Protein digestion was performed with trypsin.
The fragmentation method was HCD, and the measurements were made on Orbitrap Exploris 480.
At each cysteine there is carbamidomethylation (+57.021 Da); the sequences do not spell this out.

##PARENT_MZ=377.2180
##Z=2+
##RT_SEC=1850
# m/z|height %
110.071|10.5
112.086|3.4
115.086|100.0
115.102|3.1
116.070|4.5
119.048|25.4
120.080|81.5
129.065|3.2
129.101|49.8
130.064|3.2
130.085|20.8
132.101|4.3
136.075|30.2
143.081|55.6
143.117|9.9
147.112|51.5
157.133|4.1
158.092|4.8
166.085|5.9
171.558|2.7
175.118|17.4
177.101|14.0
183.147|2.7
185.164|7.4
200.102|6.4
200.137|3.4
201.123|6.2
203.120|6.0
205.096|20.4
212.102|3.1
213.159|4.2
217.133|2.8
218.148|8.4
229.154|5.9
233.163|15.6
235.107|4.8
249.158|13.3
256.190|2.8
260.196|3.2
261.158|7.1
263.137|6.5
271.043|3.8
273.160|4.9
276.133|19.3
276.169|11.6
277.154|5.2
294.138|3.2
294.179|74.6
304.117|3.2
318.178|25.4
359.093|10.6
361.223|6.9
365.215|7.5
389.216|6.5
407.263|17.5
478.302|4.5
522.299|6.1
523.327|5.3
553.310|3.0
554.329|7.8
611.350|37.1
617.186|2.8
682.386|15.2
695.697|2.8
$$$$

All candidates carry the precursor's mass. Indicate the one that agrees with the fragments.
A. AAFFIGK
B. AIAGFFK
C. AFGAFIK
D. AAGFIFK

(D)

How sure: confident, 99%
Fragment assignments:
ion	m/z
a2	115.086
Imm-F	120.080
int AG	129.065
y1-H2O	129.101
y1-NH3	130.085
b2	143.081
y1	147.112
int GF-CO	177.101
b3	200.102
int GF	205.096
int FI-CO	233.163
int FI	261.158
int AGF	276.133
y2-H2O	276.169
y2-NH3	277.154
y2	294.179
int GFI	318.178
int AGFI	389.216
y3	407.263
y4	554.329
y5	611.350
y6	682.386